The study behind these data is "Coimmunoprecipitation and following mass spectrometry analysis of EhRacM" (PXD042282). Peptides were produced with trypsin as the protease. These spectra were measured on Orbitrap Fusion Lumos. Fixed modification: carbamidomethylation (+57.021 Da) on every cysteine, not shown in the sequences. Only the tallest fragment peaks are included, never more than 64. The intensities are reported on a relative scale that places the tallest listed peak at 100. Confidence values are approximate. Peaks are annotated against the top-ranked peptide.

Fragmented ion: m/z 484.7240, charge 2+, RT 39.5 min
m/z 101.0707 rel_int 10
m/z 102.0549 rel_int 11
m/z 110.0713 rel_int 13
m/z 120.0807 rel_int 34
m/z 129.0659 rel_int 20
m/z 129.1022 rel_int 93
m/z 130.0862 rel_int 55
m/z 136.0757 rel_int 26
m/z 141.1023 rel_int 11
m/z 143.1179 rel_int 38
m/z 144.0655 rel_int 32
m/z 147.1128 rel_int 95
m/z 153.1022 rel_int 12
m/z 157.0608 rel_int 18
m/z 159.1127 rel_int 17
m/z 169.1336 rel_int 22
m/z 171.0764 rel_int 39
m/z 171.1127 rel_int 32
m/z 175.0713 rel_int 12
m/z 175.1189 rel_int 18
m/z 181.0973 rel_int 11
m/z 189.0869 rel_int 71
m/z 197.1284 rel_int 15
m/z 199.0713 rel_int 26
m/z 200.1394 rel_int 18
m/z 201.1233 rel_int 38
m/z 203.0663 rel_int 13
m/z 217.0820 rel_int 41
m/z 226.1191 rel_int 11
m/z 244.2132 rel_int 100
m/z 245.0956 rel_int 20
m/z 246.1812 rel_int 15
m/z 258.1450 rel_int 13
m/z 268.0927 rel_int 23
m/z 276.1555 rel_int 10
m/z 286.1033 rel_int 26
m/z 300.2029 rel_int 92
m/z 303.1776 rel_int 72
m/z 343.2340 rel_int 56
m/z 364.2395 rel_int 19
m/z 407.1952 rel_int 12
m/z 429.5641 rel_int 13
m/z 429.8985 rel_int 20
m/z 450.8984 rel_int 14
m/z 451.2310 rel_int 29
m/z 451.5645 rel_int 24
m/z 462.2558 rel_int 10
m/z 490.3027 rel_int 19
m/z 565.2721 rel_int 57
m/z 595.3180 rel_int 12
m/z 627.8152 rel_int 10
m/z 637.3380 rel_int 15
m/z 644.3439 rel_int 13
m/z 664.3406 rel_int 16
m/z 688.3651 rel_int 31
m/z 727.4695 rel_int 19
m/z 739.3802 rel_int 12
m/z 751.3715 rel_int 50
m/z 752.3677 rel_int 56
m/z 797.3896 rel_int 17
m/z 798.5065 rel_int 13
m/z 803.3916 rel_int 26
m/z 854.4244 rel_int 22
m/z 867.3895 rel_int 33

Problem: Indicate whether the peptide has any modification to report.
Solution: Modified: yes (oxidation on M4).

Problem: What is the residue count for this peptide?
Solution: A total of 8 residues.

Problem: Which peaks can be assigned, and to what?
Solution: 147.11 (y1) | 246.18 (y2) | 343.23 (y3) | 490.30 (y4) | 637.34 (y5) | 752.37 (y6) | 867.39 (y7) | 217.08 (b2) | 129.10 (y1-H2O) | 130.09 (y1-NH3) | 688.37 (y6-CH4SO) | 803.39 (y7-CH4SO) | 199.07 (b2-H2O) | 189.09 (a2) | 120.08 (F immonium)

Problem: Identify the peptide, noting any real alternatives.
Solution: TDDM[Oxidation]FPVK
Probability correct: 99%

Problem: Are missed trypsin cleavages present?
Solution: No, none.

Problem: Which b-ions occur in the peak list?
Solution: b2.

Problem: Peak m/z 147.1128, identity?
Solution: The annotation at m/z 147.1128 is y1, which stands for the last residue (K), charge 1+.

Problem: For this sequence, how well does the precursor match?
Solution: Taking 484.7233 as the calculated m/z, the error equals +1.4 ppm.